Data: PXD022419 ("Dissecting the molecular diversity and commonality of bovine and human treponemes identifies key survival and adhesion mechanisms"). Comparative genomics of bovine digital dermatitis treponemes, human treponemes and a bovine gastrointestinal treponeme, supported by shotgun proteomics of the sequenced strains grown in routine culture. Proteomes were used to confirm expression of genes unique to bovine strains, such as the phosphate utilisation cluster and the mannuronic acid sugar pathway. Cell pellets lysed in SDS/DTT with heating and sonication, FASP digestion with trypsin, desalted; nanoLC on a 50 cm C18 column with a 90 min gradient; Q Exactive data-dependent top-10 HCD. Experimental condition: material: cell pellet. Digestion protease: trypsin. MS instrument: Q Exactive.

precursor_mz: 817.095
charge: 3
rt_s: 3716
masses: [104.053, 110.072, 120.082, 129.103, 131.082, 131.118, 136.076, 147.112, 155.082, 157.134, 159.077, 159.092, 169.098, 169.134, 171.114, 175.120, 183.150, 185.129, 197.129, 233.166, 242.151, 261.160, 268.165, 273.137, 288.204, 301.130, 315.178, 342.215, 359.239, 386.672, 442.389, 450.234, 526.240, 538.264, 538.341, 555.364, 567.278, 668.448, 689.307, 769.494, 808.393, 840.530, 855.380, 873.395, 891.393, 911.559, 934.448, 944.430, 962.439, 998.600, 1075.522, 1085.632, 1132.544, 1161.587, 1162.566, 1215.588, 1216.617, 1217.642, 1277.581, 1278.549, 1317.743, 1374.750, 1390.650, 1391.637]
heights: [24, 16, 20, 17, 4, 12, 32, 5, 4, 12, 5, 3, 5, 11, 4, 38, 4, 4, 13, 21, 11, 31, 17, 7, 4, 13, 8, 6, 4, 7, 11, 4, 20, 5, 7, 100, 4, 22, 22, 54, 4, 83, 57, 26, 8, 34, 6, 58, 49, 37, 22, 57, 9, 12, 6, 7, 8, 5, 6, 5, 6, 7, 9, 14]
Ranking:
#1 HYGPAYTTAIGTMSSAATLPVALR (secure)
Mods: none
Formula: C109H173N29O33S
Calculated mass: 2448.2471 Da
Explained intensity: 76%
Backbone bonds with an ion: 17 of 23
Neutral mass: 2448.263 Da
Residues whose order the peaks leave open: H1-Y2, G3-A5, T12-M13, P20-V21
Explained peaks:
104.053 → M immonium
110.072 → H immonium
131.082 → internal GT-28
136.076 → Y immonium
155.082 → internal GP
157.134 → internal AI-28
159.077 → internal GT
169.098 → internal PA
169.134 → internal PV-28
171.114 → internal IG
175.120 → y1
185.129 → internal AI
197.129 → internal PV
242.151 → internal AIG
268.165 → internal PVA
273.137 → a2
288.204 → y2
301.130 → b2
342.215 → y3-17
359.239 → y3
386.672 → b7-18(2+)
526.240 → b5
538.264 → b10(2+)
538.341 → y5-17
555.364 → y5
668.448 → y6
689.307 → b6
769.494 → y7
840.530 → y8
873.395 → b8-18
891.393 → b8
911.559 → y9
934.448 → a9
944.430 → b9-18
962.439 → b9
998.600 → y10
1075.522 → b10
1085.632 → y11
1132.544 → b11
1215.588 → b12-18
1374.750 → y14